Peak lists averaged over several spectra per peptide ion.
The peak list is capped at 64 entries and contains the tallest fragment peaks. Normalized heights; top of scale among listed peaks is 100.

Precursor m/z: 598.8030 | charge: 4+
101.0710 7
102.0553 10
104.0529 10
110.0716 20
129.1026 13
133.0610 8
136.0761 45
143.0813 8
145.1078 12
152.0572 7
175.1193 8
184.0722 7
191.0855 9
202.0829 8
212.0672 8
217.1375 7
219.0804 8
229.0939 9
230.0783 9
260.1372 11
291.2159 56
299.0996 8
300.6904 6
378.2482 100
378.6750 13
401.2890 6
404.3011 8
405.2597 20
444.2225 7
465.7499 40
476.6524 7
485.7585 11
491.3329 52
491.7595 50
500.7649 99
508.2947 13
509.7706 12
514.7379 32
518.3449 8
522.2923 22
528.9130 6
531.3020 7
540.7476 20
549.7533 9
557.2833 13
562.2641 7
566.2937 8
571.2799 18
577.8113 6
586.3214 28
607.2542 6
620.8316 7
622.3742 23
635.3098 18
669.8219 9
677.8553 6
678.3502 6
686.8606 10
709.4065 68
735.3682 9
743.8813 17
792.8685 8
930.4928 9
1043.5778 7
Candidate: [+144.1021]-NK[+144.1021]S[+79.9663]SENIQSNNVSMISK[+144.1021] 0.80; else [+144.1021]-NK[+144.1021]SS[+79.9663]ENIQSNNVSMISK[+144.1021] 0.20
Ions assigned (best match):
101.0710 7 immonium Q
102.0553 10 immonium E
104.0529 10 immonium M
110.0716 20 ?
129.1026 13 ?
133.0610 8 ?
136.0761 45 ?
143.0813 8 ?
145.1078 12 cleaved tag
152.0572 7 ?
175.1193 8 ?
184.0722 7 internal SN-H2O
191.0855 9 internal SM-CO
202.0829 8 internal SN
212.0672 8 ?
217.1375 7 ?
219.0804 8 internal SM
229.0939 9 internal NN
230.0783 9 ?
260.1372 11 ?
291.2159 56 y1
299.0996 8 ?
300.6904 6 b3-H3PO4^2+
378.2482 100 y2
378.6750 13 ?
401.2890 6 ?
404.3011 8 ?
405.2597 20 ?
444.2225 7 ?
465.7499 40 b6-H3PO4^2+
476.6524 7 ?
485.7585 11 ?
491.3329 52 y3
491.7595 50 ?
500.7649 99 ?
508.2947 13 ?
509.7706 12 ?
514.7379 32 b6^2+
518.3449 8 ?
522.2923 22 b7-H3PO4^2+
528.9130 6 ?
531.3020 7 ?
540.7476 20 ?
549.7533 9 ?
557.2833 13 ?
562.2641 7 ?
566.2937 8 ?
571.2799 18 b7^2+
577.8113 6 ?
586.3214 28 b8-H3PO4^2+
607.2542 6 ?
620.8316 7 ?
622.3742 23 y4
635.3098 18 b8^2+
669.8219 9 b9-H2O^2+
677.8553 6 ?
678.3502 6 ?
686.8606 10 b10-H3PO4^2+
709.4065 68 y5
735.3682 9 ?
743.8813 17 b11-H3PO4^2+
792.8685 8 b11^2+
930.4928 9 b6-H3PO4
1043.5778 7 b7-H3PO4

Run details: The analysed material came from Plasmodium falciparum. For these spectra the fragmentation method was HCD.